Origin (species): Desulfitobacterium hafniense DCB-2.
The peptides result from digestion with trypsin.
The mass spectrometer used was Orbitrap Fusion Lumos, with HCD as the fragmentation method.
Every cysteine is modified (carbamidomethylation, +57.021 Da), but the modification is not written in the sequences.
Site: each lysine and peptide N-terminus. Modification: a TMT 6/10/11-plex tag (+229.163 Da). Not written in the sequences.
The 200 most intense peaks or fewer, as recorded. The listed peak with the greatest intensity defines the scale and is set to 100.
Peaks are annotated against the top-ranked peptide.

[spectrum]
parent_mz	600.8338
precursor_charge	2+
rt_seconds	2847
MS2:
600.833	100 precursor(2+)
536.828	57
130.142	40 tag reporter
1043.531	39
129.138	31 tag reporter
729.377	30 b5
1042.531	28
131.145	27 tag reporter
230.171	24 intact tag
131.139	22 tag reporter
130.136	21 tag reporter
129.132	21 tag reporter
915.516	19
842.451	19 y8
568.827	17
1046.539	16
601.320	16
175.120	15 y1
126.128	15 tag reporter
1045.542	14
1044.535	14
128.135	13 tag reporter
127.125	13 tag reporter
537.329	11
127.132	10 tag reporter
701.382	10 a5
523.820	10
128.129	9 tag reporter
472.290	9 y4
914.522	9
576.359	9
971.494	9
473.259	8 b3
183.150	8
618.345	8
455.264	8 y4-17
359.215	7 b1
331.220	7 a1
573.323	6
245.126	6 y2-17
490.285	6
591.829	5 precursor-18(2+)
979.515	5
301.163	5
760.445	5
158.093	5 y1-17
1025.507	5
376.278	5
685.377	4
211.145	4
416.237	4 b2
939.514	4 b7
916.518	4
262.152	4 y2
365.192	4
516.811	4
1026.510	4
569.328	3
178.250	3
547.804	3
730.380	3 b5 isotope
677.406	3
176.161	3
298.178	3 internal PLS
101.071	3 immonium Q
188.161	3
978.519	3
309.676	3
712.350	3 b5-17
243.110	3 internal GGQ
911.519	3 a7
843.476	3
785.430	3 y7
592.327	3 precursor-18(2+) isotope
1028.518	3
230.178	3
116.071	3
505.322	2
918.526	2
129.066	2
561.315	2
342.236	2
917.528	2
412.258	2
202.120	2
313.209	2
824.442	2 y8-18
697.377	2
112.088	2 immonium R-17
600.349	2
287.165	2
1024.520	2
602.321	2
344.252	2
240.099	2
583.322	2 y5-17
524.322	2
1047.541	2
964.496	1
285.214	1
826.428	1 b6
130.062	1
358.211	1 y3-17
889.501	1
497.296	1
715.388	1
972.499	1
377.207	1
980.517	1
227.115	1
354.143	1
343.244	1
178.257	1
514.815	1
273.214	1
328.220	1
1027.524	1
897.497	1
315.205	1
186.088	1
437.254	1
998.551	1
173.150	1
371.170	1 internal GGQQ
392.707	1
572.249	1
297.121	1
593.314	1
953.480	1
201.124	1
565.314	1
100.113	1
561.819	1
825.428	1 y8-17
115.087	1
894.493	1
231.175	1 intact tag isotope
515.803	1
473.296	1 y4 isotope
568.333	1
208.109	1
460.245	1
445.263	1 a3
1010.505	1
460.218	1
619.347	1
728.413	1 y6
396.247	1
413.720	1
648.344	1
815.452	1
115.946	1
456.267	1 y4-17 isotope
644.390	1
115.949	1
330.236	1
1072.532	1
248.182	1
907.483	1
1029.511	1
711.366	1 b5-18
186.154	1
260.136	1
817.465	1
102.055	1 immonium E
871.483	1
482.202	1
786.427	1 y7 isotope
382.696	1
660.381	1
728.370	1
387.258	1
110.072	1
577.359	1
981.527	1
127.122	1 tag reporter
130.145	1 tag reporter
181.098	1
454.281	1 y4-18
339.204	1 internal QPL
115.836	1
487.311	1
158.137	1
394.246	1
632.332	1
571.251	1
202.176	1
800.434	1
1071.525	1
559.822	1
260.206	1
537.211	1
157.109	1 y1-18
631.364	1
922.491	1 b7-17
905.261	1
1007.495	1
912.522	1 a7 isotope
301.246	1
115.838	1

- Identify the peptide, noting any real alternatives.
    EGGQQPLSR, confident, 99%

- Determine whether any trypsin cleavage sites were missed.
  The peptide contains none.